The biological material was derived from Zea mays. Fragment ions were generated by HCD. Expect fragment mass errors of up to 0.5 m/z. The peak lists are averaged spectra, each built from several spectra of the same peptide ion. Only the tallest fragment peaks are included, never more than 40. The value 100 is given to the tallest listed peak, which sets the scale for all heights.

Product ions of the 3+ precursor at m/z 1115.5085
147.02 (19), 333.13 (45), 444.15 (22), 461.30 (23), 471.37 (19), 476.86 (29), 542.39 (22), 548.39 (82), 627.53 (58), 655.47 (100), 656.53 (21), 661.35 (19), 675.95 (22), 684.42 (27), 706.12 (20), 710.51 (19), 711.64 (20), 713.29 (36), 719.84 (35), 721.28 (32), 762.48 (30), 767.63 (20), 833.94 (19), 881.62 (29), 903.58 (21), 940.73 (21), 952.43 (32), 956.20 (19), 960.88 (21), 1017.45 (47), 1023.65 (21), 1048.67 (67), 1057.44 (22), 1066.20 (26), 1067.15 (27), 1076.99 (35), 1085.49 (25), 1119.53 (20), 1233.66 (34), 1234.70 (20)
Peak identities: y3 = 333.13, y4 = 461.30, y5 = 548.39, y6 = 661.35, y7 = 762.48, y10 = 1048.67, y11 = 1119.53, y13 = 1233.66, b4 = 471.37, b5 = 542.39, b6 = 655.47, b8 = 881.62, b9²⁺ = 476.86, b10 = 1023.65, b13²⁺ = 684.42, b14²⁺ = 719.84, b16²⁺ = 833.94, b18²⁺ = 956.20, b21²⁺ = 1085.49, b32³⁺ = 1067.15, b6 M+1 = 656.53
Suggested sequence: RKGEALPEAANDDAIDEDSNGGAGNDTLSQGEK (0.99)
Calculated mass: 3343.5036 Da | Share of listed intensity explained: 58% | Bond coverage: 20 of 32 | Order not shown by the fragments: R1-E4, P7-E8, N11-D13, I15-D16, E17-D18, S19-N20, G24-D26, G31-E32